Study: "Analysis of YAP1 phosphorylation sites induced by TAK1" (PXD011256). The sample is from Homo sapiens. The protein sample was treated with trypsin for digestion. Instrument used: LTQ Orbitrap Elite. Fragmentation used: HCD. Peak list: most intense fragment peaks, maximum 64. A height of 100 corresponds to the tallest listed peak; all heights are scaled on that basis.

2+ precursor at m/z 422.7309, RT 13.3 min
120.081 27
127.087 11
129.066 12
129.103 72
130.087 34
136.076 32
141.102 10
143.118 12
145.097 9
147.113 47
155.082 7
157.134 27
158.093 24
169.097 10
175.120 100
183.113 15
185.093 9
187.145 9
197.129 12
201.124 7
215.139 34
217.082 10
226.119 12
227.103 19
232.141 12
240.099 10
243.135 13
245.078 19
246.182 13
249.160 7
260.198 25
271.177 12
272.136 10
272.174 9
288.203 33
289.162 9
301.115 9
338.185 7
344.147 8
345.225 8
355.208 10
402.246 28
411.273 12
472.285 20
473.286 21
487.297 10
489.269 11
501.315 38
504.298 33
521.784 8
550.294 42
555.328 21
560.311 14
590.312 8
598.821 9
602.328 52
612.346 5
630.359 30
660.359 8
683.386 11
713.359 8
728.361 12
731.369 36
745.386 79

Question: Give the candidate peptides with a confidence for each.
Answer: VN[+0.9840]EVLNR, probability 99%

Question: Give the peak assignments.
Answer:
  158.093 y1-NH3
  175.120 y1
  272.136 y2-NH3
  289.162 y2
  344.147 b3
  402.246 y3
  501.315 y4
  612.346 y5-H2O
  630.359 y5
  728.361 y6-NH3
  745.386 y6

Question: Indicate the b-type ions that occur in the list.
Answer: b3.